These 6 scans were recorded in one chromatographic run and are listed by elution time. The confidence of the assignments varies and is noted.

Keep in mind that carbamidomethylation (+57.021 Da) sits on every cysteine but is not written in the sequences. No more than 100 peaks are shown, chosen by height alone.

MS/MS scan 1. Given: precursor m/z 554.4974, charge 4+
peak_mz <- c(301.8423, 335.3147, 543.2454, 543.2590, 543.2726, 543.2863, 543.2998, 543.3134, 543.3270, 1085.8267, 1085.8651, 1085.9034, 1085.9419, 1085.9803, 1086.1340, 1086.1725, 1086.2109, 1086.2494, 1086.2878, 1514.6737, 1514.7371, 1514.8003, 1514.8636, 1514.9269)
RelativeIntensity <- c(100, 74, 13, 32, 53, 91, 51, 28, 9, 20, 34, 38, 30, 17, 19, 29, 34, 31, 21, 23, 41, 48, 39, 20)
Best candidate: IRSGEPHDDKGDM[Oxidation]NDEEVR
Conf.: 0.60
Alternative assignments: none of these 0.40
Measured neutral mass: 2213.960 Da
What each peak is:
m/z 543.2863: b5

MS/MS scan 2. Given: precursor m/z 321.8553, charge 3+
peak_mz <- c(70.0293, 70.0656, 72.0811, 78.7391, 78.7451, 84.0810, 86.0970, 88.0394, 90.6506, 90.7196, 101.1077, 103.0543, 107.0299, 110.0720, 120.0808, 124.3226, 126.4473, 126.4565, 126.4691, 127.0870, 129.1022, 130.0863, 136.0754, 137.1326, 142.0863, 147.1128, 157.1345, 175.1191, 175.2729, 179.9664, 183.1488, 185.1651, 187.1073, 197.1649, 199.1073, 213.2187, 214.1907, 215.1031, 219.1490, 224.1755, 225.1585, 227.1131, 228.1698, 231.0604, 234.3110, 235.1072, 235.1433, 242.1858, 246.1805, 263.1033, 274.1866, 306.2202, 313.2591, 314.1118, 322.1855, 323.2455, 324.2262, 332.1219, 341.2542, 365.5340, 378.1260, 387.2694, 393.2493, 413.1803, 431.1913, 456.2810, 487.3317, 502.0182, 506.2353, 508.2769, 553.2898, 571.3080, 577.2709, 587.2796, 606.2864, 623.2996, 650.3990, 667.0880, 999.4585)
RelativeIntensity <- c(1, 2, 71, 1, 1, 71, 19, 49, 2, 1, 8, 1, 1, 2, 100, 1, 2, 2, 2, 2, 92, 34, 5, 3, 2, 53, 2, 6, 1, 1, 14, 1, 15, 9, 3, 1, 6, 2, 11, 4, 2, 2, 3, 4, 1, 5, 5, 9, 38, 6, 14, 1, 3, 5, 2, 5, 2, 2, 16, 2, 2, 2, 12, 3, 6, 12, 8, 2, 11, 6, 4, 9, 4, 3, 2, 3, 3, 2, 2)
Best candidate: KIVDDFVK
Conf.: 0.99
Matched intensity: 79% | From protein: N-acetylglucosamine-induced protein 1 (SMACR_08878, A0A8S9A4X3) | Organism: Sordaria macrospora | Measured neutral mass: 962.544 Da
What each peak is:
m/z 72.0811: immonium V
m/z 84.0810: immonium K-NH3
m/z 86.0970: immonium L/I
m/z 88.0394: immonium D
m/z 101.1077: a1
m/z 120.0808: immonium F
m/z 129.1022: y1-H2O
m/z 130.0863: y1-NH3
m/z 147.1128: y1
m/z 187.1073: internal-VD-CO
m/z 214.1907: a2
m/z 215.1031: internal-VD
m/z 224.1755: b2-H2O
m/z 225.1585: b2-NH3
m/z 228.1698: y2-H2O
m/z 231.0604: internal-DD
m/z 235.1072: internal-DF-CO
m/z 242.1858: b2
m/z 246.1805: y2
m/z 263.1033: internal-DF
m/z 313.2591: a3
m/z 324.2262: b3-NH3
m/z 341.2542: b3
m/z 378.1260: internal-DDF
m/z 393.2493: y3
m/z 456.2810: b4
m/z 508.2769: y4
m/z 571.3080: b5
m/z 623.2996: y5

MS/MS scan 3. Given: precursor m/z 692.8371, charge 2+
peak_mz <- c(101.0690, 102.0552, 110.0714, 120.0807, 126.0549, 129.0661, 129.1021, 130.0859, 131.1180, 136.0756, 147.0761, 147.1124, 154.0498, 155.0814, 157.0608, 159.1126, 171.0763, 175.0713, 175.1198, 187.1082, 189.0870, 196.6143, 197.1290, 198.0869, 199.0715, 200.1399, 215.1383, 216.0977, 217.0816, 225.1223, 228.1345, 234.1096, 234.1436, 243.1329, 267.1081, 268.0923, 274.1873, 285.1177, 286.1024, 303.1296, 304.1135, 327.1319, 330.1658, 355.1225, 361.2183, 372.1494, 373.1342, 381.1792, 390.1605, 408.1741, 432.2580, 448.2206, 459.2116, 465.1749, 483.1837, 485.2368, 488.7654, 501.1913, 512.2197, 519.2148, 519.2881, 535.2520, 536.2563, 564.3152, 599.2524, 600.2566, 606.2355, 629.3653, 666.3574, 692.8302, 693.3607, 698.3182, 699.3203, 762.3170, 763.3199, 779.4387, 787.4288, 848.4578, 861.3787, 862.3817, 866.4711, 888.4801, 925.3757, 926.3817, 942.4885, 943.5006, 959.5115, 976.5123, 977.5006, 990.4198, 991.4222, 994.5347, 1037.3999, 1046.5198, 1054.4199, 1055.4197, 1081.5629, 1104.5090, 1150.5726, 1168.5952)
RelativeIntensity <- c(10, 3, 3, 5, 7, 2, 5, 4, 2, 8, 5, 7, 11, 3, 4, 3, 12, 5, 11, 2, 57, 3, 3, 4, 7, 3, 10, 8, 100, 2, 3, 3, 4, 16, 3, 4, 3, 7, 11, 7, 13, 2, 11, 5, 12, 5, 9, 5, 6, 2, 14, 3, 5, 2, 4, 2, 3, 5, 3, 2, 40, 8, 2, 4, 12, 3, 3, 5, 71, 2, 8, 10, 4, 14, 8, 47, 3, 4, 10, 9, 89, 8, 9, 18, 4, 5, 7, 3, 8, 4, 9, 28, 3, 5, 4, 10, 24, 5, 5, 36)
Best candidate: SESSQSLFSASVR
Conf.: 0.99
Matched intensity: 64% | From protein: Nucleoporin Nup159/Nup146 N-terminal domain-containing protein (SMACR_04904, A0A8S8ZPS7) | Organism: Sordaria macrospora | Measured neutral mass: 1383.660 Da
What each peak is:
m/z 102.0552: immonium E
m/z 120.0807: immonium F
m/z 147.0761: internal-SS-CO
m/z 157.0608: internal-SS-H2O
m/z 159.1126: internal-SV-CO
m/z 175.0713: internal-SS
m/z 175.1198: y1
m/z 187.1082: internal-SV
m/z 189.0870: a2
m/z 198.0869: internal-SQ-H2O
m/z 199.0715: b2-H2O
m/z 216.0977: internal-SQ
m/z 217.0816: b2
m/z 274.1873: y2
m/z 285.1177: internal-SSQ-H2O
m/z 286.1024: b3-H2O
m/z 303.1296: internal-SSQ
m/z 304.1135: b3
m/z 361.2183: y3
m/z 373.1342: b4-H2O
m/z 390.1605: internal-SSQS
m/z 432.2580: y4
m/z 488.7654: y9-H2O(2+)
m/z 501.1913: b5-H2O
m/z 519.2881: y5
m/z 606.2355: b6
m/z 666.3574: y6
m/z 779.4387: y7
m/z 848.4578: y8-H2O
m/z 866.4711: y8
m/z 976.5123: y9-H2O
m/z 977.5006: y9-NH3
m/z 994.5347: y9
m/z 1081.5629: y10
m/z 1168.5952: y11
Looks chimeric with: SELEYYSMM[Oxidation]SK (2+), giving y1 147.1124, y2 234.1436, b3 330.1658, y3 381.1792, b4 459.2116, y4 512.2197, y5 599.2524, y6 762.3170, y7 925.3757, y8 1054.4199

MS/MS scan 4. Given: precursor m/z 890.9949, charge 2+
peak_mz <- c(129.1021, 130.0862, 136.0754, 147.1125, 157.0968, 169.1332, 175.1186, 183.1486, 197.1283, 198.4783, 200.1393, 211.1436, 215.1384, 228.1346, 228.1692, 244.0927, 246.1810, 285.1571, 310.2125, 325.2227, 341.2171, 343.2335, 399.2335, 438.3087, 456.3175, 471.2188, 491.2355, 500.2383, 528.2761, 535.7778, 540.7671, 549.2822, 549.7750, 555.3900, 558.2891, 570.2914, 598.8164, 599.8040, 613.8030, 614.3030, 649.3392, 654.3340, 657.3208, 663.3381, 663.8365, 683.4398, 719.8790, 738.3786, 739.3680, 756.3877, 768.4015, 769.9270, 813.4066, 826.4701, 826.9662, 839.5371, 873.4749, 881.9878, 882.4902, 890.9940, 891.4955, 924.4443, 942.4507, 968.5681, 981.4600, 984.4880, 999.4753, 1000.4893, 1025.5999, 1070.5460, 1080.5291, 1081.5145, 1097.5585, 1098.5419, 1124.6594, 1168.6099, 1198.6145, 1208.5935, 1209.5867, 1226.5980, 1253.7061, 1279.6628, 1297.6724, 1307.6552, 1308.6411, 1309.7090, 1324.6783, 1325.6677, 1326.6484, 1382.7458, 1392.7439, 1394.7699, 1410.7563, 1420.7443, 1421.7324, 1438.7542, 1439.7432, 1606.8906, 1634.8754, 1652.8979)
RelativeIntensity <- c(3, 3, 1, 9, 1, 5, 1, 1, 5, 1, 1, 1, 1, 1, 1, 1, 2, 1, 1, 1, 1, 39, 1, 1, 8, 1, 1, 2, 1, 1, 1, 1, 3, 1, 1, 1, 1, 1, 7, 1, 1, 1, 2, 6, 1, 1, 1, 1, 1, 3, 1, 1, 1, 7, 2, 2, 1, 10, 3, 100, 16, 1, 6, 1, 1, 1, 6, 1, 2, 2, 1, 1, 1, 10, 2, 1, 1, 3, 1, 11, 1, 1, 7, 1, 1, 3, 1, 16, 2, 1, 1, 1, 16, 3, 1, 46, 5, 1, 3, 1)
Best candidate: EIREEVGEGVQVLPVK
Conf.: 0.99
Matched intensity: 94% | From protein: Oxidoreductase (SMACR_03789, A0A8S9A365) | Organism: Sordaria macrospora | Measured neutral mass: 1779.975 Da
What each peak is:
m/z 129.1021: y1-H2O
m/z 130.0862: y1-NH3
m/z 147.1125: y1
m/z 157.0968: internal-VG
m/z 169.1332: internal-PV-CO
m/z 183.1486: internal-LP-CO
m/z 197.1283: internal-PV
m/z 200.1393: internal-VQ-CO
m/z 211.1436: internal-LP
m/z 215.1384: a2
m/z 228.1346: internal-VQ
m/z 228.1692: y2-H2O
m/z 244.0927: internal-GEG
m/z 246.1810: y2
m/z 285.1571: internal-GVQ
m/z 310.2125: internal-VLP
m/z 325.2227: y3-H2O
m/z 341.2171: internal-QVL
m/z 343.2335: y3
m/z 399.2335: b3
m/z 438.3087: y4-H2O
m/z 456.3175: y4
m/z 491.2355: b9-H2O(2+)
m/z 500.2383: b9(2+)
m/z 528.2761: b4
m/z 540.7671: b10-H2O(2+)
m/z 549.7750: b10(2+)
m/z 555.3900: y5
m/z 613.8030: b11(2+)
m/z 614.3030: b11(2+)+i
m/z 654.3340: b12-H2O(2+)
m/z 657.3208: b5
m/z 663.3381: b12(2+)
m/z 663.8365: b12(2+)+i
m/z 683.4398: y6
m/z 719.8790: b13(2+)
m/z 738.3786: b6-H2O
m/z 739.3680: b6-NH3
m/z 756.3877: b6
m/z 768.4015: b14(2+)
m/z 769.9270: y14(2+)
m/z 813.4066: b7
m/z 826.4701: y15(2+)
m/z 826.9662: y15(2+)+i
m/z 839.5371: y8
m/z 881.9878: p-H2O(2+)
m/z 882.4902: p-H2O(2+)+i
m/z 890.9940: p(2+)
m/z 891.4955: p(2+)+i
m/z 924.4443: b8-H2O
m/z 942.4507: b8
m/z 968.5681: y9
m/z 981.4600: b9-H2O
m/z 999.4753: b9
m/z 1025.5999: y10
m/z 1070.5460: a10
m/z 1080.5291: b10-H2O
m/z 1081.5145: b10-NH3
m/z 1098.5419: b10
m/z 1124.6594: y11
m/z 1208.5935: b11-H2O
m/z 1209.5867: b11-H2O+i
m/z 1226.5980: b11
m/z 1253.7061: y12
m/z 1297.6724: a12
m/z 1307.6552: b12-H2O
m/z 1308.6411: b12-NH3
m/z 1325.6677: b12
m/z 1382.7458: y13
m/z 1410.7563: a13
m/z 1420.7443: b13-H2O
m/z 1438.7542: b13
m/z 1634.8754: b15

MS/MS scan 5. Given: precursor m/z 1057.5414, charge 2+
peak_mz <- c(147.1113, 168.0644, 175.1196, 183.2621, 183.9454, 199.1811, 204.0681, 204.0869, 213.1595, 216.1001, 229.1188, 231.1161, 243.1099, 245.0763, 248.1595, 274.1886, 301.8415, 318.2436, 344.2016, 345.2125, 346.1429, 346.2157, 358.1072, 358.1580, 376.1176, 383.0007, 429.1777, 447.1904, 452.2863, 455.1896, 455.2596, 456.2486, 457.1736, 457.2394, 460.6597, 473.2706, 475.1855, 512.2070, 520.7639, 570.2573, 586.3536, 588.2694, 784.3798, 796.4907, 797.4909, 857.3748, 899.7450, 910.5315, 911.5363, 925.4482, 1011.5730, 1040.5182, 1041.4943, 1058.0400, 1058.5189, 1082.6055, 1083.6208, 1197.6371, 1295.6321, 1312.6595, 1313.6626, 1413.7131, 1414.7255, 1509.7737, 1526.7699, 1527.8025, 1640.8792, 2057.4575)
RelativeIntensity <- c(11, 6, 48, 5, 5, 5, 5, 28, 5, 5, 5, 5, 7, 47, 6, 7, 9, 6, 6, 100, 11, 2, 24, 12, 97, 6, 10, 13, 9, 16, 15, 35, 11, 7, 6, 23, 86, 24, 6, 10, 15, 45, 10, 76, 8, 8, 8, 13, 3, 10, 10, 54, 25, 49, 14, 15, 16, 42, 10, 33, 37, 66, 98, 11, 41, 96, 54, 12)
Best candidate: EDMVILTDDATNPLLQPTK
Conf.: 0.99
Matched intensity: 62% | From protein: Peptidase C14 caspase domain-containing protein (SMACR_00281, A0A8S9A945) | Organism: Sordaria macrospora | Measured neutral mass: 2113.068 Da
What each peak is:
m/z 147.1113: y1
m/z 213.1595: internal-VI
m/z 231.1161: internal-MV
m/z 245.0763: b2
m/z 248.1595: y2
m/z 344.2016: internal-MVI
m/z 345.2125: y3
m/z 346.1429: internal-DMV
m/z 346.2157: y3+i
m/z 358.1072: b3-H2O
m/z 376.1176: b3
m/z 447.1904: a4
m/z 452.2863: internal-PLLQ
m/z 455.2596: y4-H2O
m/z 456.2486: y4-NH3
m/z 457.1736: b4-H2O
m/z 473.2706: y4
m/z 475.1855: b4
m/z 570.2573: b5-H2O
m/z 586.3536: y5
m/z 588.2694: b5
m/z 784.3798: b7-H2O
m/z 796.4907: y7
m/z 797.4909: y7+i
m/z 910.5315: y8
m/z 911.5363: y8+i
m/z 1011.5730: y9
m/z 1082.6055: y10
m/z 1197.6371: y11
m/z 1295.6321: y12-NH3
m/z 1312.6595: y12
m/z 1313.6626: y12+i
m/z 1413.7131: y13
m/z 1414.7255: y13+i
m/z 1509.7737: y14-NH3

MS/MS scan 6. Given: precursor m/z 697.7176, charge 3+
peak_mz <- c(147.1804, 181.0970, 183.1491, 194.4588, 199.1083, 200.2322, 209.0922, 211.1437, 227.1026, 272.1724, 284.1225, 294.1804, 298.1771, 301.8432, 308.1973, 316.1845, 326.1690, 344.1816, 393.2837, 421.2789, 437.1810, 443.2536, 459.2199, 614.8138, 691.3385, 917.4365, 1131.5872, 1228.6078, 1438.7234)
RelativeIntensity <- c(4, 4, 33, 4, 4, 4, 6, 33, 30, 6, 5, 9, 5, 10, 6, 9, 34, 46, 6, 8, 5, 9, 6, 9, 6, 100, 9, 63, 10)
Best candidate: [Acetyl]-TTVVPLPLPTLPEGWTAEK
Conf.: 0.90
Matched intensity: 86% | From protein: J domain-containing protein (SMACR_01211, A0A8S8ZQ27) | Organism: Sordaria macrospora | Measured neutral mass: 2090.131 Da
What each peak is:
m/z 181.0970: internal-PT-H2O
m/z 183.1491: internal-PL-CO
m/z 199.1083: internal-PT
m/z 211.1437: internal-PL
m/z 227.1026: b2-H2O
m/z 284.1225: internal-PEG
m/z 308.1973: internal-PLP
m/z 316.1845: a3
m/z 326.1690: b3-H2O
m/z 344.1816: b3
m/z 421.2789: internal-PLPL
m/z 443.2536: b4
m/z 459.2199: y8(2+)
m/z 614.8138: y11(2+)
m/z 691.3385: y6
m/z 917.4365: y8
m/z 1131.5872: y10
m/z 1228.6078: y11

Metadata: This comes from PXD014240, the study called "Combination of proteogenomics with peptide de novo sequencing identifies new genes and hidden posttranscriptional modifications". Sample organism: Sordaria macrospora. Recorded for this sample: strain: R19027 (wild type); genotype: wild type; genome: PRJNA391581; material: mycelium; time: 7 days; medium: BMM liquid medium; method: trypsin digestion, pH 8. Protease: trypsin.